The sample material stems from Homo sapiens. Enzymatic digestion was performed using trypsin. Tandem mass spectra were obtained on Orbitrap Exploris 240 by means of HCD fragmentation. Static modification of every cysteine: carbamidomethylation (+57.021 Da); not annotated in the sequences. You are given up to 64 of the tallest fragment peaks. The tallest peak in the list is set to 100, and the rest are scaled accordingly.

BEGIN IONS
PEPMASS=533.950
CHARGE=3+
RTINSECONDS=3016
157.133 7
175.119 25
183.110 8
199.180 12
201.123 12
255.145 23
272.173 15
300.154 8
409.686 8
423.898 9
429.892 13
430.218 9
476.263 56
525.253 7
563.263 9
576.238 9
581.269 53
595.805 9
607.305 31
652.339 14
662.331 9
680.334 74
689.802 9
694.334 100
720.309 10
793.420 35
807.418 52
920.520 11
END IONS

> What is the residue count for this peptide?
15 amino acid residues.

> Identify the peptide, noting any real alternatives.
HGSALDVLLSMGFPR - near certain

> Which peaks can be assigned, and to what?
- y1, 175.119
- y2, 272.173
- y4, 476.263
- y5, 607.305
- y6, 694.334
- y7, 807.418
- y8, 920.520
- b6, 581.269
- b7, 680.334
- b8, 793.420
- y2-NH3, 255.145
- b6-H2O, 563.263
- b7-H2O, 662.331
- a7, 652.339
- int LS, 201.123
- int ALD, 300.154